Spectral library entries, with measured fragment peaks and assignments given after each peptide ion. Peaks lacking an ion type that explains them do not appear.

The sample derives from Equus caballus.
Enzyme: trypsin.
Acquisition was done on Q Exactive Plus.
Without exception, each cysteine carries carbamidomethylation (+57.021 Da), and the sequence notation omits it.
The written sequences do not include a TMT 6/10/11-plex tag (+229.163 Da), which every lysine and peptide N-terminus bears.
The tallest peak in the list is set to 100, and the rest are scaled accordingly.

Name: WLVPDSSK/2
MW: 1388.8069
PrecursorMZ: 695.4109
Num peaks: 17
159.0917 2 immonium W
230.1697 100 intact tag
376.2749 19 y1
388.2545 10 a1
416.2488 29 b1
463.3091 2 y2
501.3398 7 a2
529.3331 36 b2
550.3380 17 y3
600.4069 4 a3
628.4014 22 b3
665.3700 4 y4
744.4130 2 y5-H2O
762.4166 40 y5
840.4764 6 b5
861.4842 7 y6
974.5744 5 y7
ID confidence: 99%

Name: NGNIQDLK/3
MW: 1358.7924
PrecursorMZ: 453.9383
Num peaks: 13
101.0712 11 immonium Q
230.1701 100 intact tag
344.2116 8 b1
376.2750 71 y1
401.2334 16 b2
487.2805 16 a3
489.3597 21 y2
515.2768 59 b3
600.3655 9 a4
604.3878 23 y3
628.3605 8 b4
715.4205 7 y4-NH3
732.4493 4 y4
ID confidence: 99%